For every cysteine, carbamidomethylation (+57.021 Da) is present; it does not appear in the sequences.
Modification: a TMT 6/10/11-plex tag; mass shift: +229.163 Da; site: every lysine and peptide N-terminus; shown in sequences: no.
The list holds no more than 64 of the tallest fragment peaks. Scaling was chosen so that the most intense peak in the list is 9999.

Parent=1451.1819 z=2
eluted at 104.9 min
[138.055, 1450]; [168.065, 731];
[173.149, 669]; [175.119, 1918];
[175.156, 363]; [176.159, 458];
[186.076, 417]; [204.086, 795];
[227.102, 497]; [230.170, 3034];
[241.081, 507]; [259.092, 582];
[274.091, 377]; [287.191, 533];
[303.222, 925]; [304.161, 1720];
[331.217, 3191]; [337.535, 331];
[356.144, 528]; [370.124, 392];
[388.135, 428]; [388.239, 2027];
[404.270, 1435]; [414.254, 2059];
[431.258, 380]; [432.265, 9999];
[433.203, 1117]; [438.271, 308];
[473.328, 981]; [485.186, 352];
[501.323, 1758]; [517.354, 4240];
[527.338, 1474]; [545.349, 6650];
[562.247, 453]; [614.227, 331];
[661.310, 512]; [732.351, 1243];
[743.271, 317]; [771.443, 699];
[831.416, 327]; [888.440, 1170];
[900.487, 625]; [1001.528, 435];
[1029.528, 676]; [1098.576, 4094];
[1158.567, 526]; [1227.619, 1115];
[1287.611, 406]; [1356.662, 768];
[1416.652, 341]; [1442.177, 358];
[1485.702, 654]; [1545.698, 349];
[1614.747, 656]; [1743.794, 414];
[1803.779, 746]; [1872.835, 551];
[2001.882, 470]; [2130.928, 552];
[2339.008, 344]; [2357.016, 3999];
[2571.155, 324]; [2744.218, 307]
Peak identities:
175.12	y1
304.16	y2
433.20	y3
562.25	y4
661.31	y5
732.35	y6
831.42	y7
888.44	y8
1001.53	y9
1098.58	y10
1227.62	y11
1356.66	y12
1485.70	y13
1614.75	y14
1743.79	y15
1872.84	y16
2001.88	y17
2130.93	y18
2357.02	y20
2571.16	y22
331.22	b1
432.27	b2
545.35	b3
771.44	b5
900.49	b6
1029.53	b7
1158.57	b8
1287.61	b9
1416.65	b10
1545.70	b11
1803.78	b13
2339.01	y20-18
414.25	b2-18
527.34	b3-18
303.22	a1
404.27	a2
517.35	a3
1442.18	precursor-18^2
227.10	internal-PE
241.08	internal-EE-18
259.09	internal-EE
356.14	internal-PEE
370.12	internal-EEE-18
388.14	internal-EEE
438.27	internal-PIGVA
485.19	internal-PEEE
614.23	internal-PEEEE
743.27	internal-PEEEEE
230.17	cleaved tag
Interpretation: TTIPEEEEEEEEEPIGVAVEEER
P(correct): 0.99
Not ruled out: none
Modified residues: only the fixed ones
Theoretical neutral mass: 2900.3501 Da
Explained intensity: 85%
Cleavages seen: 21 of 22
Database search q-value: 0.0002
Organism: Mus musculus
Observed mass: 2900.349 Da

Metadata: Sample: Mus musculus. Sample conditions: material: primary lung fibroblasts; tmt channels: control, hypoosmotic, hyperosmotic, low temperature, high temperature (duplicates) mixed in one run. Protease used: trypsin. The spectra come from Q Exactive, and fragmentation was by HCD.